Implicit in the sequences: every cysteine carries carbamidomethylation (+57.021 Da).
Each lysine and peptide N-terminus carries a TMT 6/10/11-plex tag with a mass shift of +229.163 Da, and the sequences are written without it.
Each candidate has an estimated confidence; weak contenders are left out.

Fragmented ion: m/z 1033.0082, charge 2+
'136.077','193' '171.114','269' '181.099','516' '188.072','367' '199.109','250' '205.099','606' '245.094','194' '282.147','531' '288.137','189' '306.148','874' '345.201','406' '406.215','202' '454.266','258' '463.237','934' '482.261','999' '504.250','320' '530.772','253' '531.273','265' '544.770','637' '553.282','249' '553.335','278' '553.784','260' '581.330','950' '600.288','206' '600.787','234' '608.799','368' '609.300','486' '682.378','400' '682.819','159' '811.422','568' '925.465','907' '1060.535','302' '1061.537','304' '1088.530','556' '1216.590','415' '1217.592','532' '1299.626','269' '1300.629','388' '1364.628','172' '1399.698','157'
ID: DHVTENYQM[+15.9949]VVPTTW (99%)
Molecular formula: C89[13C]4H138N21[15N]O29S
Calculated mass: 2063.9825 Da
Mass error: +9.3 ppm
Matched intensity: 77%
Backbone bonds with an ion: 11 of 14
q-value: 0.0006
Residues the ladder does not order: M9-V11, P12-T13
Fragment matches:
Imm-Y 136.08
int PT-CO 171.11
int PT-H2O 181.10
int PT 199.11
y1 205.10
y2-H2O 288.14
y2 306.15
b1 345.20
a2 454.27
b2 482.26
y4 504.25
b7²⁺ 544.77
a3 553.34
b3 581.33
b8-NH3²⁺ 600.29
b8-NH3²⁺ M+1 600.79
b8²⁺ 608.80
b8²⁺ M+1 609.30
b4 682.38
b5 811.42
b6 925.47
a7 1060.54
a7 M+1 1061.54
b7 1088.53
b8 1216.59
b8 M+1 1217.59
b9-CH4SO 1299.63
b9-CH4SO M+1 1300.63

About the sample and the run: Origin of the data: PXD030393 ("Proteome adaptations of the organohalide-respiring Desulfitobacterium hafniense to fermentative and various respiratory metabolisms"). Biological source: Desulfitobacterium hafniense DCB-2. Experimental condition: strain: DCB-2; material: cells; extract: OFF-Gel peptide fraction; fraction: 01. The protein sample was treated with trypsin for digestion. Tandem mass spectra were obtained on Orbitrap Fusion Lumos by means of HCD fragmentation.